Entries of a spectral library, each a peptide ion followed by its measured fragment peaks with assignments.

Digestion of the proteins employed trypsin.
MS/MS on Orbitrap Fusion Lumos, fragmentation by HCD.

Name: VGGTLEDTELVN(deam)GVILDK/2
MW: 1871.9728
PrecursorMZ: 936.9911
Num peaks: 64
129.102 240 a2
141.102 325
147.112 226 y1
159.091 197
178.276 189
187.144 203
199.107 241
214.118 180 b3
215.139 276
216.098 191 GGT internal
226.118 164
227.102 632
243.134 302
262.139 515 y2
272.176 430
297.156 374 b4-H2O
300.170 999
311.171 255
315.166 252 b4
329.182 345 GGTL internal
340.186 336
344.181 364 TLE internal
375.223 466 y3
400.255 238
410.240 251 b5-H2O
413.167 305
426.199 174
429.212 191
440.214 214
468.245 435
488.308 555 y4
499.260 214
526.250 437
530.261 279
539.282 251 b6-H2O
564.249 172
578.242 335
598.329 182
644.397 555 y6
654.310 165 b7-H2O
672.319 167 b7
677.334 404
691.326 298
710.422 183
759.424 698 y7
837.415 296
843.420 323
858.493 503 y8
868.445 164
904.479 857
933.430 242
971.576 555 y9
972.487 163
1004.464 943
1029.519 666
1100.618 349 y10
1117.549 327
1158.556 197
1201.664 281 y11
1218.594 461
1259.609 214
1316.692 516 y12
1330.643 237
1445.735 494 y13
Reliability: 99%